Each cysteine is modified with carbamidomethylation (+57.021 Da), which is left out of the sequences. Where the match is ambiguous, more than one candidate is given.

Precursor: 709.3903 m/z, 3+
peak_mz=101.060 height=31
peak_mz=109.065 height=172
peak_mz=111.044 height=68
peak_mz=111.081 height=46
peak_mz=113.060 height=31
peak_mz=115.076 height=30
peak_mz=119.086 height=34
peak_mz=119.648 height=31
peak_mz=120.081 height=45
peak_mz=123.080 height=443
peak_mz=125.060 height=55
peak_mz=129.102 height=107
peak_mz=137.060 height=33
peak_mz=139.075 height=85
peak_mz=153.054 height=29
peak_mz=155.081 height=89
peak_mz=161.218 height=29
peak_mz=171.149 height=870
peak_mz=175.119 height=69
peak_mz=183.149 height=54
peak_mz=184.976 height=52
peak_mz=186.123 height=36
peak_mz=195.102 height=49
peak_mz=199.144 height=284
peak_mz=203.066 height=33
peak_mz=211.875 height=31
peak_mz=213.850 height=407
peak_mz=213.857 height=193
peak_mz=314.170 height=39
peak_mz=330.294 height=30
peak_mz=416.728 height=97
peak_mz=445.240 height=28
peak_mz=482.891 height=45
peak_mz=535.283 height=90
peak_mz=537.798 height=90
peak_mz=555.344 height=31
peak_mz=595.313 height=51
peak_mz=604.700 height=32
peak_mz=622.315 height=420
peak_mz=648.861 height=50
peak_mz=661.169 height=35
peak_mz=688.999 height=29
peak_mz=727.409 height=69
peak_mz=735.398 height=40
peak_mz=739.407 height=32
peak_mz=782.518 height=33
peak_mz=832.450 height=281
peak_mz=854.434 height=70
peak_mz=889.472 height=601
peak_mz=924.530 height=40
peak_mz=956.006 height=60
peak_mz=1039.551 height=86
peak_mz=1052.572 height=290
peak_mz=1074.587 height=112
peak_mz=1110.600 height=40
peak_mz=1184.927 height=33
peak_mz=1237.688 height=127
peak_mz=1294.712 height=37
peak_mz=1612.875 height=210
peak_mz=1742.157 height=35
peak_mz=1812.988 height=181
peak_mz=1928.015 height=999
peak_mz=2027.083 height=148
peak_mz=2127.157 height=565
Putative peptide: VVDSLGRPIDGKGPISSTATR [firm]
Mods: none | Molecular formula: C90H156N28O31 | Monoisotopic mass: 2125.1491 Da | Precursor error: -0.0 ppm | Share of listed intensity explained: 62% | Bond coverage: 13 of 20 | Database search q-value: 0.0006 | Organism: Synechocystis sp.
Labelled peaks:
y19: 1928.015
a2: 171.149
y9: 889.472
y6: 622.315
b10: 1052.572
b2: 199.144
y8: 832.450
y16: 1612.875
y18: 1812.988
y20: 2027.083
b12: 1237.688
y11: 1074.587
y8++: 416.728
y11++: 537.798
y5: 535.283
int(GP): 155.081
b7: 727.409
y1: 175.119
y19-NH3++: 956.006
y12++: 595.313
y7: 735.398
b3: 314.170
b13: 1294.712
int(GK): 186.123
int(DS): 203.066
y9++: 445.240

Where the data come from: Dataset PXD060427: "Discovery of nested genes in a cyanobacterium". The specimen is from Synechocystis sp. PCC 6803. The study combined ribosome profiling and deep proteomics to identify nested genes in the cyanobacterium Synechocystis sp. PCC 6803. FLAG-tagged proteins, including nested-gene products and their host-gene products, with sfGFP-FLAG as control, were expressed from a rhamnose-inducible plasmid and subjected to anti-FLAG co-immunoprecipitation in triplicate. Conditions of this sample: strain: PCC 6803; material: cells; genotype: wild type with plasmid pVZ322S expressing Slr1079-3xFLAG; treatment: bait: Slr1079-3xFLAG; time: 24 h after rhamnose induction; medium: CD medium (high-density cultivation); extract: anti-FLAG co-immunoprecipitation eluate. The protease here was trypsin. The peptides were measured on Q Exactive HF. The peak lists were processed by MaxQuant, which moves fragments of known charge to their 1+ m/z.